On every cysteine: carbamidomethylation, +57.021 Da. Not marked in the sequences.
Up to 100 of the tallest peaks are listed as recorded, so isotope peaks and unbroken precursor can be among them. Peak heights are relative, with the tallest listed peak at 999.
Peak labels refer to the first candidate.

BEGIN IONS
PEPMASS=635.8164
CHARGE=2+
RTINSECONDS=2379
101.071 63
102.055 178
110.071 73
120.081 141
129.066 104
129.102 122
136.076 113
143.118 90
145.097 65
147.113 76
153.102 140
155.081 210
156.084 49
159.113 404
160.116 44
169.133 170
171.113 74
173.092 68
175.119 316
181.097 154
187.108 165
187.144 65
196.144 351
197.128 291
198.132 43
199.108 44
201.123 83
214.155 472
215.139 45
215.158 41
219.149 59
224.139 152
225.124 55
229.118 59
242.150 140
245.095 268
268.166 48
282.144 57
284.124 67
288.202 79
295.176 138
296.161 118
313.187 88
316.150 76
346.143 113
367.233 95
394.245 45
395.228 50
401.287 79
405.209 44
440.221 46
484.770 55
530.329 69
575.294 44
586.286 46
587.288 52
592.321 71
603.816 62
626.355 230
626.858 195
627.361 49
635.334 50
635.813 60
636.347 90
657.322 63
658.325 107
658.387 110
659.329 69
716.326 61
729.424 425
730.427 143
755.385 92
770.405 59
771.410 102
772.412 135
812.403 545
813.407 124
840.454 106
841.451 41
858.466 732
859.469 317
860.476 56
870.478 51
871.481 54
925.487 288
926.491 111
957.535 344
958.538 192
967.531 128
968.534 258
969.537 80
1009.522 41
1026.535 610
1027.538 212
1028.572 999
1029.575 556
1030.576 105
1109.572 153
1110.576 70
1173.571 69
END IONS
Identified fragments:
y1 +R	175.119
y2 +I	288.202
y4 +W[Trp->Kynurenin]N	592.321
y5 +Y	755.385
y6 +G	812.403
y7 +L	925.487
y8 +T	1026.535
y9 +M[Oxidation]	1173.571
y9²⁺	587.288
b2 +PM[Oxidation]	245.095
b3 +T	346.143
y4-NH3	575.294
y9-CH4SO	1109.572
b2-CH4SO	181.097
b3-CH4SO	282.144
b4-CH4SO	395.228
prec-CH4SO²⁺	603.816
prec²⁺	635.813
Imm-Y	136.076
y6+i	813.407
y7+i	926.491
y8+i	1027.538
y9-CH4SO+i	1110.576
First choice: PM[Oxidation]TLGYW[Trp->Kynurenin]NIR (0.90)
Mods: oxidation on M2 and oxidation to kynurenine on W7; Calculated mass: 1269.6176 Da; Precursor mass error: +0.5 ppm; Cleavages seen: 8 of 9; Protein's organism: Homo sapiens; Measured neutral mass: 1269.618 Da; Residues whose order the peaks leave open: W7-N8

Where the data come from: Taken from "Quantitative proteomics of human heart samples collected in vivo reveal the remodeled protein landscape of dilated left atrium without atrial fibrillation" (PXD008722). Species: Homo sapiens. The sample: material: right atrium biopsy; clinical group: mitral valve regurgitation; fraction: 6. Proteolytic enzyme: trypsin. Measured on Q Exactive (HCD).